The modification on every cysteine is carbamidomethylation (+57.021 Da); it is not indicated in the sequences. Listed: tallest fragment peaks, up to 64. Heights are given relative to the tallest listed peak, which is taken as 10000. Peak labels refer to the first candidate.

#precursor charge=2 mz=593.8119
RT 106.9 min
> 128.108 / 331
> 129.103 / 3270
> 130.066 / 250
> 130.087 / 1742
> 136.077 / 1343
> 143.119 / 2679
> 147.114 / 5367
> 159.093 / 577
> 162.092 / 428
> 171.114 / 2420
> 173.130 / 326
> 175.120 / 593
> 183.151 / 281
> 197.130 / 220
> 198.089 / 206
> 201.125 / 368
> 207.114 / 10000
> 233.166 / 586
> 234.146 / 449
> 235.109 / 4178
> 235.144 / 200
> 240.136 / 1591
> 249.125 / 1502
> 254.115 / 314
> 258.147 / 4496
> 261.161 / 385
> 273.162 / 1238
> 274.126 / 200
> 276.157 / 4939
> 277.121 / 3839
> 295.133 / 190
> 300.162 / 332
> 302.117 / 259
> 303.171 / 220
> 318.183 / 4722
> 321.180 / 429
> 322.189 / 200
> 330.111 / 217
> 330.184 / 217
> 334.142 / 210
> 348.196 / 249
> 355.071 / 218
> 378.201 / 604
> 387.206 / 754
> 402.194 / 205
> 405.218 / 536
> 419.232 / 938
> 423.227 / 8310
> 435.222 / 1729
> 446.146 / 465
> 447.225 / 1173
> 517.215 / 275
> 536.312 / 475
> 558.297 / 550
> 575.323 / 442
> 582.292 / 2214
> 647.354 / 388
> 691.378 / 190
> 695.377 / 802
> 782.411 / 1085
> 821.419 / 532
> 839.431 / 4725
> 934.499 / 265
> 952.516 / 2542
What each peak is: 147.114 [y1], 234.146 [y2], 321.180 [y3], 378.201 [y4], 435.222 [y5], 582.292 [y6], 695.377 [y7], 782.411 [y8], 839.431 [y9], 952.516 [y10], 235.109 [b2], 348.196 [b3], 405.218 [b4], 129.103 [y1-H2O], 130.087 [y1-NH3], 303.171 [y3-H2O], 821.419 [y9-H2O], 934.499 [y10-H2O], 330.184 [b3-H2O], 387.206 [b4-H2O], 207.114 [a2], 143.119 [LG-CO internal], 171.114 [LG internal], 173.130 [SL-CO internal], 201.125 [SL internal], 233.166 [FL-CO internal], 240.136 [LGS-H2O internal], 258.147 [LGS internal], 261.161 [FL internal], 318.183 [FLG internal]
Top candidate: SFLGSLFGGSSK [confident, 99%]
Modified residues: none
Error: +5.3 ppm
Explained intensity: 65%
Bond coverage: 10 of 11
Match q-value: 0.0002
Source protein: Alpha-soluble NSF attachment protein (101743209, A0A8R2AG35)
Residues: 24-35
Species: Bombyx mori
Measured neutral mass: 1185.609 Da
Order not shown by the fragments: S1-F2

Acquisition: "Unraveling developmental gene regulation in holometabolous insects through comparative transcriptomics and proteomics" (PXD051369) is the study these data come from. The sample material stems from Bombyx mori. The sample: material: whole animal; time: egg, freshly laid (white); stage: egg. Digestion was done with trypsin. Acquisition details: instrument Orbitrap Exploris 480, fragmentation HCD.